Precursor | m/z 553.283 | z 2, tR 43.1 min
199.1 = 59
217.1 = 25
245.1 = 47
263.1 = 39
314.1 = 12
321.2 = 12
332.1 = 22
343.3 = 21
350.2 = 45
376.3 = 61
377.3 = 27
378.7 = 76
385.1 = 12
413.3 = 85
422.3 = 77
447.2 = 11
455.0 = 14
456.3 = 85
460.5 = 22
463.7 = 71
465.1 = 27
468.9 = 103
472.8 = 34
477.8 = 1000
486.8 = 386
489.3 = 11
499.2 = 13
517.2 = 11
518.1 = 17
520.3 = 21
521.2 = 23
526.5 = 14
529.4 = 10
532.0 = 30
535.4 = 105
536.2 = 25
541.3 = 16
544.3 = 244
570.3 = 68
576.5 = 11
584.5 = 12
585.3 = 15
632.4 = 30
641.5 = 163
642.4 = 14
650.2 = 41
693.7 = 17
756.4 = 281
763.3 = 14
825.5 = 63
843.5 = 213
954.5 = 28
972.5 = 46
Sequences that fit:
1. [TMT6plex]-IINADSED, confident, 99%
Molecular formula: C43[13C]4H77N10[15N]O19 | Calculated mass: 1104.5502 Da | Cleavages seen: 7 of 7 | Protein: 26S proteasome regulatory subunit 7 (PSMC2, P35998) | Location: 101-108 | Observed mass: 1104.551 Da | Order not shown by the fragments: none
Matched peaks: 263.1: y2+, 350.2: y3+, 465.1: y4+, 650.2: y6+, 343.3: b1+, 456.3: b2+, 570.3: b3+, 641.5: b4+, 756.4: b5+, 843.5: b6+, 972.5: b7+, 245.1: y2-H2O+, 332.1: y3-H2O+, 825.5: b6-H2O+, 954.5: b7-H2O+, 544.3: precursor-H2O++, 642.4: b4+ iso1

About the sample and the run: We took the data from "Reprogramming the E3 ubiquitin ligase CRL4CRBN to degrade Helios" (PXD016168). The biological source of the sample is Homo sapiens. Conditions of this sample: run type: fraction series; strain: Jurkat; material: cells; health: T-cell acute lymphoblastic leukemia cell line; time: 4 hours; tmt channels: vehicle (DMSO) x3, ALV1 1 µM, ALV2 1 µM; fraction: 5. Protein digestion was performed with trypsin. Measured on Orbitrap Fusion Lumos (CID). MS2 resolution: low (0.5 m/z tolerance).